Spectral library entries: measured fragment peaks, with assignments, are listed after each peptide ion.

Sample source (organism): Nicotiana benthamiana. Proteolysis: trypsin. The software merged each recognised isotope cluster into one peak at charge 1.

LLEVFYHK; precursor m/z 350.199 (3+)
594.304=100 y4
120.081=92 Imm-F
804.404=85 y6-18
215.139=84 int(LE-28)
587.412=81
693.371=81 y5
284.172=69 y2
199.180=66 a2
115.075=56
243.134=54 int(LE)
447.235=46 y3
201.123=44
822.414=44 y6
101.060=42
183.113=37
131.070=37
486.365=36
147.113=35 y1
110.071=33 Imm-H
169.086=32
266.161=30 y2-18
136.076=28 Imm-Y
187.144=25
227.176=25 b2
301.129=24 int(YH)
322.188=23
129.102=21 y1-18
260.197=21
448.199=21 int(FYH)
123.080=20
935.499=17 y7
585.284=16
109.065=16
476.208=15
130.086=14 y1-17
113.060=14
111.080=13
373.281=13
102.055=13 Imm-E
127.075=11
Match confidence: 0.99

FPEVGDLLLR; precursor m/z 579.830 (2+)
1011.582=100 y9
914.530=60 y8
785.489=53 y7
686.419=51 y6
120.081=36 Imm-F
227.102=27 int(PE)
1158.653=22 precursor
159.092=19
217.133=16 a2
514.371=15 y4
785.413=13
245.128=13 b2
175.119=13 y1
374.171=13 b3
199.108=12 int(PE-28)
498.339=11
261.160=10
684.405=9
129.102=9
326.171=9 int(PEV)
130.065=8
569.377=6
233.165=6
896.519=6 y8-18
401.287=5 y3
629.398=5 y5
102.055=5 Imm-E
994.576=5
1159.547=5
288.203=4 y2
183.149=4
898.499=4
136.076=4
213.087=4
249.673=4
201.123=4
240.134=3
445.244=3
243.134=3
497.290=3 y9-18^2+
Match confidence: 0.99